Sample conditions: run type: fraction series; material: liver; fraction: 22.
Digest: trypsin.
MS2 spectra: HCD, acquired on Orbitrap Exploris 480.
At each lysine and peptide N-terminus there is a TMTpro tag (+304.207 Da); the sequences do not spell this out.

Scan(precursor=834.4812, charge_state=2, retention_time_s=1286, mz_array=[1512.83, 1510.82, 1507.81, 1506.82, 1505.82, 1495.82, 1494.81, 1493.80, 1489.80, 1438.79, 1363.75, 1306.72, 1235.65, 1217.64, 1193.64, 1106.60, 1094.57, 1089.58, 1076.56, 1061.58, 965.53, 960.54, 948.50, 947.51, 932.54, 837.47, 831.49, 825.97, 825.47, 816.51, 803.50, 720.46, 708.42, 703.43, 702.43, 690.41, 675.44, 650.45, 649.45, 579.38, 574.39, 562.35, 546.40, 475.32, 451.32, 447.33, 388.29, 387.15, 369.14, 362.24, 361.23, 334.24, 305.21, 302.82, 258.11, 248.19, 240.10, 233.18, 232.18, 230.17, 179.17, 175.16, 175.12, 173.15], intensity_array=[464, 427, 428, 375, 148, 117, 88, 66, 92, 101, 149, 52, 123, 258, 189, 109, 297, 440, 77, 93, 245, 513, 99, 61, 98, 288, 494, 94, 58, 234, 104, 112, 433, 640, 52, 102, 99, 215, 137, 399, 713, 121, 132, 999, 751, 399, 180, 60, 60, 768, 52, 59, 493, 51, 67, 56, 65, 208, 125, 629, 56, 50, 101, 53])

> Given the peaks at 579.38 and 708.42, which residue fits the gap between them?
They sit 129.04 apart, and that matches glutamate (E) (residue mass 129.04).

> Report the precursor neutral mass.
Taking the proton mass 1.00728 off the m/z and then multiplying by 2 gives 1666.948 Da.

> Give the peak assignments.
y1 +K = 451.32, y2 +Q = 579.38, y3 +E = 708.42, y4 +E = 837.47, y5 +Q = 965.53, y6 +E = 1094.57, y7 +V = 1193.64, y8 +I = 1306.72, b1 +G = 362.24, b2 +I = 475.32, b3 +V = 574.39, b4 +E = 703.43, b5 +Q = 831.49, b6 +E = 960.54, b7 +E = 1089.58, b8 +Q = 1217.64, y2-NH3 = 562.35, y3-H2O = 690.41, y5-H2O = 947.51, y5-NH3 = 948.50, y6-H2O = 1076.56, a1 = 334.24, a2 = 447.33, a3 = 546.40, a4 = 675.44, a5 = 803.50, a6 = 932.54, a7 = 1061.58, parent-H2O^2 = 825.47, parent-NH3^2 = 825.97, int(EQ-H2O) = 240.10, int(EQ) = 258.11, int(EQE-H2O) = 369.14, int(EQE) = 387.15, tag ion = 305.21

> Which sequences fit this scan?
GIVEQEEQK (prob. 99%)

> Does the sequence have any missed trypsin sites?
No missed sites.